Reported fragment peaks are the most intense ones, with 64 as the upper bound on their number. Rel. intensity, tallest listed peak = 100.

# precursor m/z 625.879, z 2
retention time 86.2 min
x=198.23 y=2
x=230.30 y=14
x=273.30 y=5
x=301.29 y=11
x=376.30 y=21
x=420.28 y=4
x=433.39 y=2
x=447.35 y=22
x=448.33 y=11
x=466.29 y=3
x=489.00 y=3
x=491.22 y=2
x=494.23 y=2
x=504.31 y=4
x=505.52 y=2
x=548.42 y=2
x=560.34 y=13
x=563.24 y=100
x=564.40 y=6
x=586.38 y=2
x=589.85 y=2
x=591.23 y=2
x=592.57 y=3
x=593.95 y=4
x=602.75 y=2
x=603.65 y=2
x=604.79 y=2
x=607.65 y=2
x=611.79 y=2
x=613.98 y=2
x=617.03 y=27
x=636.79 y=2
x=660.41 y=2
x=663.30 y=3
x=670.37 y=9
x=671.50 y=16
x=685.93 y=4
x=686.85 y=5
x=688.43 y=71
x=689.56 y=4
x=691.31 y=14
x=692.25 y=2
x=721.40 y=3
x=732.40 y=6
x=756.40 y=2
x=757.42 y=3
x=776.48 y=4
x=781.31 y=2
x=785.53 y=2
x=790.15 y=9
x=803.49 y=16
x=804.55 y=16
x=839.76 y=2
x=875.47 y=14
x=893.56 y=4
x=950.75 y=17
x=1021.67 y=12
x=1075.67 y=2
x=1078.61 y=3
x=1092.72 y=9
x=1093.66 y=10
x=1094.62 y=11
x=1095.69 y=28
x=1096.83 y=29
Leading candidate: (tmt)-AFDQLAK(tmt)
Estimated confidence: 99%
Lower-ranked matches: none
Mods: a TMT 6/10/11-plex tag on the N-terminus and a TMT 6/10/11-plex tag on K7; Molecular formula: C52[13C]8H97N11[15N]2O15; Matched intensity: 63%; Organism: Paratrimastix pyriformis; Measured neutral mass: 1249.743 Da; Residues the ladder does not order: none
Marked peaks: b3 563.24, y4 688.43, parent-18^2 617.03, y2 447.35, y1 376.30, y6 950.75, y4-17 671.50, b5 804.55, y5 803.49, b6 875.47, b4 691.31, y3 560.34, b1 301.29, b3 13C 564.40, a1 273.30, y4 13C 689.56, a5 776.48, a2 420.28, a4 663.30, y5-18 785.53, b4 13C 692.25

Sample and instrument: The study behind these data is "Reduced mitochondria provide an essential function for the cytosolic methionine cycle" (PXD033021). Sample origin: Paratrimastix pyriformis. Experimental condition: material: cells; tmt channels: differential centrifugation subcellular fractions (LOPIT). Proteolysis was carried out with trypsin. The mass spectrometer used was Orbitrap Fusion, with CID as the fragmentation method. Low-resolution MS/MS; allow 0.5 m/z on fragment masses.